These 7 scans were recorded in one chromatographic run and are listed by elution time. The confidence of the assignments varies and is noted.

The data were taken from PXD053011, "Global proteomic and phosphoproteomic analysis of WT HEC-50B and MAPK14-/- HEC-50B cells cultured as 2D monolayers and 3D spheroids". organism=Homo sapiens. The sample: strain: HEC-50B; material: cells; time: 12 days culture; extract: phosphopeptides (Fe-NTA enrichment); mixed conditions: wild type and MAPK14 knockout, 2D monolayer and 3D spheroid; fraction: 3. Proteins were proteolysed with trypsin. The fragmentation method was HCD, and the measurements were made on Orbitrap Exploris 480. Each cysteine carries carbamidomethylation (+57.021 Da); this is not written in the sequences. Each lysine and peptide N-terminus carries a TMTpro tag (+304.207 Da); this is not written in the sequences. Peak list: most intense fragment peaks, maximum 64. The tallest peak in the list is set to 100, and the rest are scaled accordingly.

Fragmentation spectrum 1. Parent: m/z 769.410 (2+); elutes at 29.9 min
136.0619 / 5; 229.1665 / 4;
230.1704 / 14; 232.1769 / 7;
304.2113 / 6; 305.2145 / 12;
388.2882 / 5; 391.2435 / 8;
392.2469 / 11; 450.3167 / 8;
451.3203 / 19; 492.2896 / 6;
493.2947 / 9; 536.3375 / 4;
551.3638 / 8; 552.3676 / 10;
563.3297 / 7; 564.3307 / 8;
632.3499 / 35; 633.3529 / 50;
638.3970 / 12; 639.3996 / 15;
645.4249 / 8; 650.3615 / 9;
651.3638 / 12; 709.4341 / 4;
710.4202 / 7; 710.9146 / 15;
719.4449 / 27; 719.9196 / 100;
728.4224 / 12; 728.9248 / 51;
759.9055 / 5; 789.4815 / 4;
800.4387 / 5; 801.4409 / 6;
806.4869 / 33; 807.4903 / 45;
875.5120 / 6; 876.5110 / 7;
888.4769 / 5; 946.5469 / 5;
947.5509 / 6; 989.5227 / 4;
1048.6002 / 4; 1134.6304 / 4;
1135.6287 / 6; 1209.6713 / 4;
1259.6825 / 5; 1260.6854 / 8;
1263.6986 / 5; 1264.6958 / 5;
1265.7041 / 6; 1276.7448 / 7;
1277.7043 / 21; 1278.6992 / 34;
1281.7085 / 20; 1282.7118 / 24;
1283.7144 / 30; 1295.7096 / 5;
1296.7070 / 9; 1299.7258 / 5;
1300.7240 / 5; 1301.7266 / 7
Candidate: STAS(ph)PASTK [99%]
Modifications: phosphorylation on S4
Molecular formula: C50[13C]14H111N12[15N]4O24P
Explained intensity: 26%
Fragment ions:
m/z 451.3203: y1
m/z 552.3676: y2
m/z 639.3996: y3
m/z 807.4903: y5
m/z 392.2469: b1
m/z 493.2947: b2
m/z 564.3307: b3
m/z 789.4815: y5-H2O
m/z 876.5110: y6-H3PO4
m/z 947.5509: y7-H3PO4
m/z 1048.6002: y8-H3PO4
m/z 633.3529: b4-H3PO4
m/z 801.4409: b6-H3PO4
m/z 888.4769: b7-H3PO4
m/z 989.5227: b8-H3PO4
m/z 536.3375: a3
m/z 305.2145: tag ion

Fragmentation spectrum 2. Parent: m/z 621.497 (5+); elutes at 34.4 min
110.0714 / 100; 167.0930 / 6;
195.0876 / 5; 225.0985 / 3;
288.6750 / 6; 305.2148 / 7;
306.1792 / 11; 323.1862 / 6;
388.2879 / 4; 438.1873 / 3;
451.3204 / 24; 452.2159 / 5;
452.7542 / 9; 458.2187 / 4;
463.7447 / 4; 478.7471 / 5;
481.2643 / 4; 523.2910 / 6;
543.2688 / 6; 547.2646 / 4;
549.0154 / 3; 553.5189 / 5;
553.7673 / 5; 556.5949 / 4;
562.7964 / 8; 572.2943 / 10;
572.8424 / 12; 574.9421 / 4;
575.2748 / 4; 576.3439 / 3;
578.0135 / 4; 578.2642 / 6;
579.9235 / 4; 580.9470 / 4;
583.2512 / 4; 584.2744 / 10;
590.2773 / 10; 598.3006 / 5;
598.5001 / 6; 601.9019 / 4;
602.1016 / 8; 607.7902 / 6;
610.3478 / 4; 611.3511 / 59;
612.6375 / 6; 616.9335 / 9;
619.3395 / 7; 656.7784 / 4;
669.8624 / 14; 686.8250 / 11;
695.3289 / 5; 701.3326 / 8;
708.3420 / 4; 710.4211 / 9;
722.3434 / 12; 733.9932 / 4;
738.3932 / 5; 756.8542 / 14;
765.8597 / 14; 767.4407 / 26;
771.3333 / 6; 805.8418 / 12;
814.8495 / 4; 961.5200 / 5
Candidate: RDS(ph)SSHEETGASHTLYGHGVCK [75%] / RDSS(ph)SHEETGASHTLYGHGVCK [15%] / RDSSS(ph)HEETGASHTLYGHGVCK [10%]
Localization is not certain.
Fragment ions, taking the likeliest candidate:
m/z 451.3204: y1
m/z 611.3511: y2
m/z 306.1792: y2++
m/z 710.4211: y3
m/z 767.4407: y4
m/z 452.7542: y5++
m/z 961.5200: y6
m/z 481.2643: y6++
m/z 562.7964: y7++
m/z 619.3395: y8++
m/z 669.8624: y9++
m/z 738.3932: y10++
m/z 576.3439: b2
m/z 288.6750: b2++
m/z 656.7784: b8++
m/z 438.1873: b8+++
m/z 771.3333: b11++
m/z 814.8495: b12++
m/z 733.9932: b17+++
m/z 323.1862: b3-H3PO4++
m/z 478.7471: b6-H3PO4++
m/z 543.2688: b7-H3PO4++
m/z 583.2512: b7-H2O++
m/z 607.7902: b8-H3PO4++
m/z 686.8250: b10-H3PO4++
m/z 722.3434: b11-H3PO4++
m/z 765.8597: b12-H3PO4++
m/z 805.8418: b12-H2O++
m/z 601.9019: prec-H3PO4^5
m/z 167.0930: int. GH-CO
m/z 195.0876: int. GH
m/z 225.0985: int. SH
m/z 110.0714: Imm-H
m/z 305.2148: tag ion
m/z 602.1016: prec-H3PO4^5 13C

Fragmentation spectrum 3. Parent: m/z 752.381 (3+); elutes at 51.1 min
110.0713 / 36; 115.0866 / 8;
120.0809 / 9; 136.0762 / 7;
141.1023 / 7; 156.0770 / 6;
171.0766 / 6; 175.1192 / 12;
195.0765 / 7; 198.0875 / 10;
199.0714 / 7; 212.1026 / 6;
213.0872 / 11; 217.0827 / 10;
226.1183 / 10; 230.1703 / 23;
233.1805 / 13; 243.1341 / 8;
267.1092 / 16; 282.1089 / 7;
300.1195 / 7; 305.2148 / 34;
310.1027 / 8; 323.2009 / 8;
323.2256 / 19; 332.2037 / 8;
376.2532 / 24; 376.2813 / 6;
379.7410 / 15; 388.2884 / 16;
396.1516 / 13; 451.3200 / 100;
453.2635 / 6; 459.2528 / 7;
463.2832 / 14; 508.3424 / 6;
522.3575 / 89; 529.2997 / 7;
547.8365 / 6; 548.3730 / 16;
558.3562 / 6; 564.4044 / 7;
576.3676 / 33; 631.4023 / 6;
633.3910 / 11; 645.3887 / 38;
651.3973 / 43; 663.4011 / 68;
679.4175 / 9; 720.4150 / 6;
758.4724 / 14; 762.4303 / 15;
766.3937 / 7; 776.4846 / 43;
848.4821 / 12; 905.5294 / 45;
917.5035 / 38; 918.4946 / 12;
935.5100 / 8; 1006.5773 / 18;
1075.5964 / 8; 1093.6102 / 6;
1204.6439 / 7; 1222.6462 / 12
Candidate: ASLSLETSESS(ph)QEAK [75%] / ASLSLETSES(ph)SQEAK [25%]
Localization is not certain.
Fragment ions, taking the likeliest candidate:
m/z 451.3200: y1
m/z 522.3575: y2
m/z 651.3973: y3
m/z 376.2532: b1
m/z 463.2832: b2
m/z 576.3676: b3
m/z 663.4011: b4
m/z 776.4846: b5
m/z 905.5294: b6
m/z 1006.5773: b7
m/z 1093.6102: b8
m/z 1222.6462: b9
m/z 633.3910: y3-H2O
m/z 762.4303: y4-NH3
m/z 848.4821: y5-H3PO4
m/z 935.5100: y6-H3PO4
m/z 558.3562: b3-H2O
m/z 645.3887: b4-H2O
m/z 758.4724: b5-H2O
m/z 1075.5964: b8-H2O
m/z 1204.6439: b9-H2O
m/z 548.3730: a3
m/z 199.0714: int. SE-H2O
m/z 217.0827: int. SE
m/z 243.1341: int. LE
m/z 305.2148: tag ion

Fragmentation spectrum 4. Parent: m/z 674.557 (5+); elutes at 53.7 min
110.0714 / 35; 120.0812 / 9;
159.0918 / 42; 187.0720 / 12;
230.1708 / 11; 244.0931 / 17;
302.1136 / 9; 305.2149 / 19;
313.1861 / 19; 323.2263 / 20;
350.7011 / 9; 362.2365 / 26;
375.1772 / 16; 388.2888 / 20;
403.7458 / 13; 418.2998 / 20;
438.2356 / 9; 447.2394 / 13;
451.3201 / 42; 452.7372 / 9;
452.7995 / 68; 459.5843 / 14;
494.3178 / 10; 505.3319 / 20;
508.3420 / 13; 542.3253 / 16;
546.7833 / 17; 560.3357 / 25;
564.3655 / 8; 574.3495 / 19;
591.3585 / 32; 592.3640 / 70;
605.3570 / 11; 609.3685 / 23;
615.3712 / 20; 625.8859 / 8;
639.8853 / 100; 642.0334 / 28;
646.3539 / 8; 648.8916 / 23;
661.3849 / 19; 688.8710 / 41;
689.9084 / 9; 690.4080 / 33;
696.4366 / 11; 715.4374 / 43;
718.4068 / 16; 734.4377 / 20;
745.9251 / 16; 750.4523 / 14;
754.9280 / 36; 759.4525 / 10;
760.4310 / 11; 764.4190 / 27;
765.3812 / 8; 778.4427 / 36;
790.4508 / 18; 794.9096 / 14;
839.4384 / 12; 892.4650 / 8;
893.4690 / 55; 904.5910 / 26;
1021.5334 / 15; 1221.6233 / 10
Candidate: GPTTGEGALDLSDVHSPPKS(ph)PEGK [90%]
Modifications: phosphorylation on S20
Molecular formula: C125[13C]21H238N31[15N]6O50P
Explained intensity: 24%
Fragment ions:
m/z 451.3201: y1
m/z 508.3420: y2
m/z 734.4377: y4
m/z 764.4190: y8++
m/z 362.2365: b1
m/z 560.3357: b3
m/z 661.3849: b4
m/z 718.4068: b5
m/z 715.4374: y8-H3PO4++
m/z 542.3253: b3-H2O
m/z 690.4080: a5
m/z 110.0714: Imm-H
m/z 305.2149: tag ion

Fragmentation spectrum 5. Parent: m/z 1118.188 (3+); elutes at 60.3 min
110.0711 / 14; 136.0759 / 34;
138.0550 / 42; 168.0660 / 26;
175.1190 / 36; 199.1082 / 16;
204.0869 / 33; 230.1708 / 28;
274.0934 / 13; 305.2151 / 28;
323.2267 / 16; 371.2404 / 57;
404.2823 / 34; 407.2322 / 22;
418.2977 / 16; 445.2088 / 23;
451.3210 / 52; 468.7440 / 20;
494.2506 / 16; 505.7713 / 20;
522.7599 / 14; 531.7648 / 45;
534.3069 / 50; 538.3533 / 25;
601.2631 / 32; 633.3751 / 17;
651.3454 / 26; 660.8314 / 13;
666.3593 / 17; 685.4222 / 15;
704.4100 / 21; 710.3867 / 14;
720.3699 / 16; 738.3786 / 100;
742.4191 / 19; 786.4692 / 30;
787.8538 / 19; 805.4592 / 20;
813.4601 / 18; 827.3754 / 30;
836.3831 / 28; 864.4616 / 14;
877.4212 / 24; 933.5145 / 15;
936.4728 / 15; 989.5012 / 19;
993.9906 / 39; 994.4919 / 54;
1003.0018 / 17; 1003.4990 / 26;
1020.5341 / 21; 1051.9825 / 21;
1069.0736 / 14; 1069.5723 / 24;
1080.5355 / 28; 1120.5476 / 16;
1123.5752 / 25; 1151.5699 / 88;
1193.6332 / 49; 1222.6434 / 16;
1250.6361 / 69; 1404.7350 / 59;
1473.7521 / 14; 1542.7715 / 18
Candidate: SHNVAAGS(ph)YEAPLPPGSFHGDFAYGTYR [70%] / SHNVAAGSY(ph)EAPLPPGSFHGDFAYGTYR [20%]
Localization is not certain.
Fragment ions, taking the likeliest candidate:
m/z 175.1190: y1
m/z 877.4212: y7
m/z 787.8538: y14++
m/z 836.3831: y15++
m/z 742.4191: b4
m/z 813.4601: b5
m/z 407.2322: b5++
m/z 827.3754: y15-H2O++
m/z 505.7713: b8-H3PO4++
m/z 110.0711: Imm-H
m/z 136.0759: Imm-Y
m/z 305.2151: tag ion

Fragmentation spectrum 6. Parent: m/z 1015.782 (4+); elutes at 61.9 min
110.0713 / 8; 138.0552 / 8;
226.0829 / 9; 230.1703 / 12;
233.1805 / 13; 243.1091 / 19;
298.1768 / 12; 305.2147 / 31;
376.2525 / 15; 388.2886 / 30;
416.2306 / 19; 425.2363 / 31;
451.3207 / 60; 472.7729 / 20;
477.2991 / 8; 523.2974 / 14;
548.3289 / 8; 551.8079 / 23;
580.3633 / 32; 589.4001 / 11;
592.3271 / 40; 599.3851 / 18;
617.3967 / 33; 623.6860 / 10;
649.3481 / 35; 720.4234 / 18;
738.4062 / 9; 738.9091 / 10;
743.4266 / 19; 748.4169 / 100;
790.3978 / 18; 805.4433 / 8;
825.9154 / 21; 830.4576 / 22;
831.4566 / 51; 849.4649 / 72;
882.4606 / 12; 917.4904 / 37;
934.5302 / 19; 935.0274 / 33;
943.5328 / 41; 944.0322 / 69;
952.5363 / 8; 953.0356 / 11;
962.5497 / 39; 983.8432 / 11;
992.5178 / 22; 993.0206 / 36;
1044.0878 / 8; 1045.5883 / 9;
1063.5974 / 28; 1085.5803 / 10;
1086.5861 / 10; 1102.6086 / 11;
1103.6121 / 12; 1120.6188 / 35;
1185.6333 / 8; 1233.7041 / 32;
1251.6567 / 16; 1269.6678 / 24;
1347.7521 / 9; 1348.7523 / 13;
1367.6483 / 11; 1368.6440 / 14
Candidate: ATDGVTLTGINQTGDQSLPSKPSS(ph)VSSYEK [85%] / ATDGVTLTGINQTGDQSLPSKPS(ph)SVSSYEK [15%]
Localization is not certain.
Modifications: phosphorylation on S24
Molecular formula: C153[13C]21H287N38[15N]6O63P
Explained intensity: 72%
Fragment ions, taking the likeliest candidate:
m/z 451.3207: y1
m/z 580.3633: y2
m/z 743.4266: y3
m/z 830.4576: y4
m/z 917.4904: y5
m/z 1367.6483: y9
m/z 992.5178: y12++
m/z 376.2525: b1
m/z 477.2991: b2
m/z 592.3271: b3
m/z 649.3481: b4
m/z 748.4169: b5
m/z 849.4649: b6
m/z 962.5497: b7
m/z 1063.5974: b8
m/z 1120.6188: b9
m/z 1233.7041: b10
m/z 1347.7521: b11
m/z 1085.5803: y7-H3PO4
m/z 1269.6678: y9-H3PO4
m/z 943.5328: y12-H3PO4++
m/z 831.4566: b6-H2O
m/z 1045.5883: b8-H2O
m/z 1102.6086: b9-H2O
m/z 720.4234: a5
m/z 243.1091: int. NQ
m/z 298.1768: int. SLP
m/z 599.3851: int. PSK-H2O
m/z 617.3967: int. PSK
m/z 305.2147: tag ion
m/z 944.0322: y12-H3PO4++ 13C
m/z 993.0206: y12++ 13C
m/z 1086.5861: y7-H3PO4 13C
m/z 1103.6121: b9-H2O 13C
m/z 1348.7523: b11 13C
m/z 1368.6440: y9 13C

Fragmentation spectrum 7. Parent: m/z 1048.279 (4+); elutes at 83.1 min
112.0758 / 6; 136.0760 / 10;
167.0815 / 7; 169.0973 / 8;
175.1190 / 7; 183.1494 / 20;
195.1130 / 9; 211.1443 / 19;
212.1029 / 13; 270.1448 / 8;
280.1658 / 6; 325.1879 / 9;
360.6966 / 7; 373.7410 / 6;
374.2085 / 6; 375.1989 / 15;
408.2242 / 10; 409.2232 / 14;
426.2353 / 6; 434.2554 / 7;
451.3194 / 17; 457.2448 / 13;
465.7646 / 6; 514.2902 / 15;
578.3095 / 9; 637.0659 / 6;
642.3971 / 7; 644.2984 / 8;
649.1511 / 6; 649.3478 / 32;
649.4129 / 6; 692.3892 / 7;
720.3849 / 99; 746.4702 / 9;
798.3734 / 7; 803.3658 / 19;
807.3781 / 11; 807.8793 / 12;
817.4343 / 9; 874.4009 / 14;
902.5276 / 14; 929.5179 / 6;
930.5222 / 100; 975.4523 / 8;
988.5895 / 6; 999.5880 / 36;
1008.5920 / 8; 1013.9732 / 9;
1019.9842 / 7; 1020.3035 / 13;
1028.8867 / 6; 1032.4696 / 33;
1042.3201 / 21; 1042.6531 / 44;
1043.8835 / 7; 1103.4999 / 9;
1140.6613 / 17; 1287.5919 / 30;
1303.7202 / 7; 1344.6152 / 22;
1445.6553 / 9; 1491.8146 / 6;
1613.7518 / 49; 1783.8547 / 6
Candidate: EGSAAPLPLYTS(ph)PSLPNITLGLPATGPSAGTAGQQDAER [45%] / EGSAAPLPLYTSPS(ph)LPNITLGLPATGPSAGTAGQQDAER [35%] / EGSAAPLPLYTSPSLPNIT(ph)LGLPATGPSAGTAGQQDAER [10%]
Localization is not certain.
Fragment ions, taking the likeliest candidate:
m/z 175.1190: y1
m/z 375.1989: y3
m/z 803.3658: y7
m/z 874.4009: y8
m/z 975.4523: y9
m/z 1032.4696: y10
m/z 1103.4999: y11
m/z 1287.5919: y13
m/z 644.2984: y13++
m/z 1344.6152: y14
m/z 1445.6553: y15
m/z 1613.7518: y17
m/z 807.3781: y17++
m/z 1783.8547: y19
m/z 434.2554: b1
m/z 578.3095: b3
m/z 649.3478: b4
m/z 720.3849: b5
m/z 817.4343: b6
m/z 930.5222: b7
m/z 1140.6613: b9
m/z 1303.7202: b10
m/z 798.3734: y17-H2O++
m/z 692.3892: a5
m/z 902.5276: a7
m/z 169.0973: int. AP
m/z 183.1494: int. PL-CO
m/z 211.1443: int. PL
m/z 212.1029: int. PN
m/z 270.1448: int. PAT
m/z 325.1879: int. LPN
m/z 374.2085: int. PLY
m/z 426.2353: int. PNIT
m/z 136.0760: Imm-Y
m/z 807.8793: y17++ 13C